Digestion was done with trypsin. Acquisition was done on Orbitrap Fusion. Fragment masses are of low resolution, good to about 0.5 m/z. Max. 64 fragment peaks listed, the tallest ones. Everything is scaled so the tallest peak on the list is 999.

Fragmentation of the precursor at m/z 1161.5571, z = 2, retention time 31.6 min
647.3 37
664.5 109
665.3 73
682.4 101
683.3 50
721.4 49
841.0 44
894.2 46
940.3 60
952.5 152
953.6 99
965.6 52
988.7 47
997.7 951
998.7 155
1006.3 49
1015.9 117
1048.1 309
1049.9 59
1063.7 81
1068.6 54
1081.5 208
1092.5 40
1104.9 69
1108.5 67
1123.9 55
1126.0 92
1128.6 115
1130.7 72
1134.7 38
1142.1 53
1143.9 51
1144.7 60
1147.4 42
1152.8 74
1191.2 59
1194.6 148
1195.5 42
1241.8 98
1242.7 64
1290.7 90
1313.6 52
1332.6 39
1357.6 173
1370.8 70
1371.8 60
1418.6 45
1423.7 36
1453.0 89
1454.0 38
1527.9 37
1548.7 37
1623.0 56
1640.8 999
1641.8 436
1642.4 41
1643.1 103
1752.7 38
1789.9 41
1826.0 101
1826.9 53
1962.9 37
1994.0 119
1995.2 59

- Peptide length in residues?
  It has 23 residues.

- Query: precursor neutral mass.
  2321.100 Da, found by subtracting 1.00728 from the m/z and multiplying the difference by 2.

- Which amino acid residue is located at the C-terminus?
  That is lysine (K).

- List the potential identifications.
  AGVTPAGQPWYIESGSGMGDTLK
Confidence in the match: almost certain, 99%
Other contenders: none close

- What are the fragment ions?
  721.4 y7; 952.5 y10; 1081.5 y11; 1194.6 y12; 1357.6 y13; 1640.8 y15; 1826.0 y17; 1994.0 y19; 997.7 y19^2; 1048.1 y20^2; 1126.0 y22^2; 682.4 b8; 965.6 b10; 1128.6 b11; 1241.8 b12; 1370.8 b13; 1789.9 b18; 647.3 y6-NH3; 664.5 y6 or b8-H2O; 1152.8 parent-H2O^2; 683.3 b8 13C; 953.6 y10 13C; 1195.5 y12 13C; 1242.7 b12 13C; 1371.8 b13 13C; 1641.8 y15 13C; 1826.9 y17 13C; 1995.2 y19 13C

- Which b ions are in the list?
  b8, b10, b11, b12, b13 and b18.